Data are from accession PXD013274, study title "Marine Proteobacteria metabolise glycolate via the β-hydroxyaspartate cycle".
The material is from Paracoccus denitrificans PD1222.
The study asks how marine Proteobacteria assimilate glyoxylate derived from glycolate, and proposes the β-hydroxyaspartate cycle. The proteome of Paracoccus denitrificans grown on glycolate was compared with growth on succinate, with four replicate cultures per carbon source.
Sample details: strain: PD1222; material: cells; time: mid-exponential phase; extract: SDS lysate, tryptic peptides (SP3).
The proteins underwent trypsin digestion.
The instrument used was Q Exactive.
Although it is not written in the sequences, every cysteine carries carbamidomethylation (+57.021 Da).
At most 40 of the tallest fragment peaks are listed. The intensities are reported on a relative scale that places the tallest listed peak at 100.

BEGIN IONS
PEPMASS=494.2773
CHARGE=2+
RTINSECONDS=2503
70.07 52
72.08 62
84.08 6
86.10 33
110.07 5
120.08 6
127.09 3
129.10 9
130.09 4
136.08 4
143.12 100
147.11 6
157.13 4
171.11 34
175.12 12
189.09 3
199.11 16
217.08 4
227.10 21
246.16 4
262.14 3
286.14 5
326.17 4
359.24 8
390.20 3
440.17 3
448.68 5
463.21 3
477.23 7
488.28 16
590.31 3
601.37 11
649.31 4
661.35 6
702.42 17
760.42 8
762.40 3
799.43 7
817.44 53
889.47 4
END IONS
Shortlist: {"AVDTLEIAR": "99%"}
Elemental formula: C42H74N12O15 | Monoisotopic mass: 986.5397 Da | Bond coverage: 7 of 8 | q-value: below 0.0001 | Protein match: DNA polymerase III subunit epsilon (dnaQ, A1B5V5) | Protein positions: 116-124 | Observed mass: 986.540 Da
Fragment ions:
y1: 175.12
y2: 246.16
y3: 359.24
y4: 488.28
y5: 601.37
y6: 702.42
y7: 817.44
b2: 171.11
b3: 286.14
y7-H2O: 799.43
a2: 143.12
DT-CO internal: 189.09
DT internal: 217.08
immonium V: 72.08
immonium L/I: 86.10